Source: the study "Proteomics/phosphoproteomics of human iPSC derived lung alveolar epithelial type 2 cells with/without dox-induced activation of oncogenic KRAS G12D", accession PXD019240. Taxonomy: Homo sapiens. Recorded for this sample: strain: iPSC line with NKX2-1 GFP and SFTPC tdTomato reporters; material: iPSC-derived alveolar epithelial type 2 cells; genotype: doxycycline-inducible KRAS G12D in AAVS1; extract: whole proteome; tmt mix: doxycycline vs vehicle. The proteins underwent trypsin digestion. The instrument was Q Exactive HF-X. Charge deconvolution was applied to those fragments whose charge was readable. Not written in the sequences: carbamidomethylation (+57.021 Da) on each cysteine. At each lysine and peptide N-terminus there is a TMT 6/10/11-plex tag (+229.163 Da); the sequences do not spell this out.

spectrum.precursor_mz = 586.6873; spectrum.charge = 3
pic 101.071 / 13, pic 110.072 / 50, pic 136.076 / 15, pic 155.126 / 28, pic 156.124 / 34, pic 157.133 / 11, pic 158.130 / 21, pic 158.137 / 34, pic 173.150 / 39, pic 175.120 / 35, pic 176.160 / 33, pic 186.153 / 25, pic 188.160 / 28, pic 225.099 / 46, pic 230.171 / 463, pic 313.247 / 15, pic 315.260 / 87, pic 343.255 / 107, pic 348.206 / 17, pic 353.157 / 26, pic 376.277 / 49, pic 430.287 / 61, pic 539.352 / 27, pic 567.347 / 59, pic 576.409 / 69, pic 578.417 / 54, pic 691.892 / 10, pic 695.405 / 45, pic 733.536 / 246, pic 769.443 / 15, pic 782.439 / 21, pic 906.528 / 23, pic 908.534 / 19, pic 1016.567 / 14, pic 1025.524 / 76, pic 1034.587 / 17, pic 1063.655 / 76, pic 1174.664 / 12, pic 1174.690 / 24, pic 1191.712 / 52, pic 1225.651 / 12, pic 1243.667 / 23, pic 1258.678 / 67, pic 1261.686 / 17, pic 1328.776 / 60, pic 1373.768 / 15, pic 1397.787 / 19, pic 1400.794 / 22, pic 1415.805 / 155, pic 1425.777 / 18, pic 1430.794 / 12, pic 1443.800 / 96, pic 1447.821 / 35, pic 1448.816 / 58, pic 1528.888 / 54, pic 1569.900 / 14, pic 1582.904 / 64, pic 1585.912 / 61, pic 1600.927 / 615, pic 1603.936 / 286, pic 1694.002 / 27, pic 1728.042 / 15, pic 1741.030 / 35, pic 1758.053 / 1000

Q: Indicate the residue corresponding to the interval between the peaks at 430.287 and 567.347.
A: The observed gap, 137.060, agrees with the residue mass of histidine (H), 137.059.

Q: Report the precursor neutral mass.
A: 1757.040 Da; that is (m/z − 1.00728) times 3.

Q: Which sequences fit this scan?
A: ISHQSQDKK
Reliability: 99%
Alternative assignments: none in contention

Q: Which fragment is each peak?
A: 376.277 = y1, 733.536 = y2, 1063.655 = y5, 1191.712 = y6, 1328.776 = y7, 1415.805 = y8, 343.255 = b1, 430.287 = b2, 567.347 = b3, 695.405 = b4, 348.206 = b4 2+, 782.439 = b5, 1025.524 = b7, 691.892 = b8 2+, 1174.690 = y6-NH3, 1397.787 = y8-H2O, 315.260 = a1, 539.352 = a3, 1758.053 = prec, 353.157 = int. SHQ, 101.071 = imm Q, 110.072 = imm H, 230.171 = cleaved tag